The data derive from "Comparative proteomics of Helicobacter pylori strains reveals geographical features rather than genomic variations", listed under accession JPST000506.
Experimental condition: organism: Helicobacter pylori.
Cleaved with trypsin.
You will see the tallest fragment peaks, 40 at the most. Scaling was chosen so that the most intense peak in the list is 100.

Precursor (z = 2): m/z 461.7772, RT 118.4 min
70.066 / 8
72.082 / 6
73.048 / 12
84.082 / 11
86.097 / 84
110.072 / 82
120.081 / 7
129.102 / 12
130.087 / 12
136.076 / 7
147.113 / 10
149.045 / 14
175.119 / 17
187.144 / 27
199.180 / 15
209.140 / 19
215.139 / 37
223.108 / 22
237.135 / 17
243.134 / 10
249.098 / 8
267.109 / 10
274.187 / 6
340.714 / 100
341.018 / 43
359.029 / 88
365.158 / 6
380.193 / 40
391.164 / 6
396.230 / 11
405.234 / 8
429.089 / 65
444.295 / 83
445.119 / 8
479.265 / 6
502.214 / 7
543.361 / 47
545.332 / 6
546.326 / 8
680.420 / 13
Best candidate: IEHVGIVR (confidence 99%)
Calculated monoisotopic mass: 921.5396 Da
Precursor error: +0.3 ppm
Bond coverage: 6 of 7
Observed mass: 921.540 Da
Residues whose order the peaks leave open: G5-I6
Assigned peaks: 72.08 [immonium V], 86.10 [immonium L/I], 110.07 [immonium H], 175.12 [y1], 209.14 [internal HV-CO], 215.14 [a2], 237.14 [internal HV], 243.13 [b2], 249.10 [internal EH-H2O], 267.11 [internal EH], 274.19 [y2], 340.71 [y6 2+], 380.19 [b3], 396.23 [y7-H2O 2+], 405.23 [y7 2+], 444.30 [y4], 479.27 [b4], 543.36 [y5], 680.42 [y6]